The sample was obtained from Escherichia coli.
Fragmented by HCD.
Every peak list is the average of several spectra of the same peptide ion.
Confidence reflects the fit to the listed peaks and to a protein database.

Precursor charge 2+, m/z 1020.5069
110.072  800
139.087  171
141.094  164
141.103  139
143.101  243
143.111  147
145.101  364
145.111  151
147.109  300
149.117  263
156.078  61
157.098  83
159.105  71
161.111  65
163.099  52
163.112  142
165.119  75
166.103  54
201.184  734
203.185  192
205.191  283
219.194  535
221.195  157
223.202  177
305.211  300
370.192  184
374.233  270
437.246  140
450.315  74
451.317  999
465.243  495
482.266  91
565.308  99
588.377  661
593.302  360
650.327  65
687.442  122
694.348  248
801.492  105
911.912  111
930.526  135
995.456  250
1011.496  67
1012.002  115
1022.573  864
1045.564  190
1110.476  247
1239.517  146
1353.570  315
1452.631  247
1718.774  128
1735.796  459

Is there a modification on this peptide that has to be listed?
Yes, record an iTRAQ 8-plex tag on the N-terminus, carbamidomethylation on C1 and an iTRAQ 8-plex tag on K11.

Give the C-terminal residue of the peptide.
Lysine, written K.

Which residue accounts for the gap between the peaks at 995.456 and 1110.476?
The gap comes to 115.020. The residue that fits is aspartate (D), residue mass 115.027.

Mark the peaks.
451.32 y1, 588.38 y2, 687.44 y3, 801.49 y4, 930.53 y5, 1045.56 y6, 465.24 b1, 593.30 b2, 694.35 b3, 995.46 b5, 1110.48 b6, 1239.52 b7, 1353.57 b8, 1452.63 b9, 437.25 a1, 565.31 a2, 1011.50 prec-H2O²⁺, 1012.00 prec-NH3²⁺, 110.07 immonium H, 305.21 tag ion

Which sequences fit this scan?
(+304.21)-C(+57.02)QTWDDENVHK(+304.21) - high, 99%